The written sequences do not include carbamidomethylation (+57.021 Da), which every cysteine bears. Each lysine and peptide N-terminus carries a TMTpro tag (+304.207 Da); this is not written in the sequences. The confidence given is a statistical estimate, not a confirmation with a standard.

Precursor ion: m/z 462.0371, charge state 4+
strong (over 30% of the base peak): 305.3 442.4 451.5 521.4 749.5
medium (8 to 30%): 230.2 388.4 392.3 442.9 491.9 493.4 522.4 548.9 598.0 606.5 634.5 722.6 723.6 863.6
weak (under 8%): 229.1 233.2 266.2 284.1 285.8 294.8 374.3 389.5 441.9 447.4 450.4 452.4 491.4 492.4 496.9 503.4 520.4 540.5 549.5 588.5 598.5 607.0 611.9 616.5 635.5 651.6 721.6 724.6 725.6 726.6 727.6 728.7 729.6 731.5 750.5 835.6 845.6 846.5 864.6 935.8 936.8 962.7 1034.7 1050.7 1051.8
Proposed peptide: SEIDNVKK (secure)
Mods: only the fixed ones
Calculated monoisotopic mass: 1844.1189 Da
Explained intensity: 63%
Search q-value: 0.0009
Protein: Keratin, type II cytoskeletal 1 (KRT1, P04264)
Residues: 410-417
Organism: Homo sapiens
Assigned peaks:
y1+	451.5
y3++	491.9
y4++	548.9
y7++	727.6
b1+	392.3
b2+	521.4
b3+	634.5
b4+	749.5
b5+	863.6
b6+	962.7
b2-H2O+	503.4
b3-H2O+	616.5
b4-H2O+	731.5
b5-H2O+	845.6
a2+	493.4
y6+++ or y2++	442.4
a3+ or y5++	606.5
y1+ 13C	452.4
b2+ 13C	522.4
b3+ 13C	635.5
b4+ 13C	750.5
b5+ 13C	864.6

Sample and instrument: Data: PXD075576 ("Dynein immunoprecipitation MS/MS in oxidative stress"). The origin of the sample is Homo sapiens. Cleaved with trypsin. MS/MS on Orbitrap Eclipse, fragmentation by HCD. Fragments were measured at unit resolution, so match them within 0.5 m/z.